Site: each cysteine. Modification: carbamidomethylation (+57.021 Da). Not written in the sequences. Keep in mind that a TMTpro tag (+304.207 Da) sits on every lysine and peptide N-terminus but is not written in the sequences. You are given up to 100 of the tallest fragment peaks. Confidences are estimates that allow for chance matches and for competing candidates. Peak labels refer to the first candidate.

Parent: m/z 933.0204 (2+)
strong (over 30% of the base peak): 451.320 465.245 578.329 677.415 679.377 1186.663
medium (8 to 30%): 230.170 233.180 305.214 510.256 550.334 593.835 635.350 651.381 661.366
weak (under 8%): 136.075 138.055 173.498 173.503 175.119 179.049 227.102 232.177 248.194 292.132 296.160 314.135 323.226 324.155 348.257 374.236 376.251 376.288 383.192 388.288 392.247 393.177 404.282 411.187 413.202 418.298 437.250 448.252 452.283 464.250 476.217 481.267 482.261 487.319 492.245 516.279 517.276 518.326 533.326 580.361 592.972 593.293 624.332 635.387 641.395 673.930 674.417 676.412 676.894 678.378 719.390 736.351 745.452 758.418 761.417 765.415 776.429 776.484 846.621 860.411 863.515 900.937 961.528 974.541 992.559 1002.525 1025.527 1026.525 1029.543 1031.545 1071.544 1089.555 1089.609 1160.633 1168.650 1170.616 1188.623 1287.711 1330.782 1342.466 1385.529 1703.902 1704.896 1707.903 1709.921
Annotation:
451.320  y1 +K
580.361  y2 +E
677.415  y3 +P
776.484  y4 +V
863.515  y5 +S
992.559  y6 +E
1089.609  y7 +P
1186.663  y8 +P
593.835  y8++
1287.711  y9 +T
465.245  b1 +C
578.329  b2 +L
679.377  b3 +T
776.429  b4 +P
1002.525  b6 +PE
1089.555  b7 +S
1188.623  b8 +V
974.541  y6-H2O
1168.650  y8-H2O
635.350  y9-H2O++
661.366  b3-H2O
758.418  b4-H2O
1071.544  b7-H2O
1170.616  b8-H2O
437.250  a1
550.334  a2
651.381  a3
1160.633  a8
227.102  internal PE
296.160  internal TPP
314.135  internal PES
324.155  internal PPE
411.187  internal PPES
413.202  internal PESV
510.256  internal PPESV
305.214  intact tag
Best match: CLTPPESVPEK
Conf.: 0.99
Next best: -
Modifications: only the fixed ones; Chemical formula: C70[13C]14H139N15[15N]4O25S; Calculated mass: 1864.0261 Da; Mass error: +0.1 ppm; Protein match: N-acetylgalactosamine-6-sulfatase (Galns, Q32KJ6); Position in protein: 509-519

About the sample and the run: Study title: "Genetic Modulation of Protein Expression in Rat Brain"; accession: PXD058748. Organism of origin: Rattus norvegicus. Sample conditions: material: whole brain. The proteins underwent trypsin digestion. MS instrument: Orbitrap Fusion | fragmentation: HCD.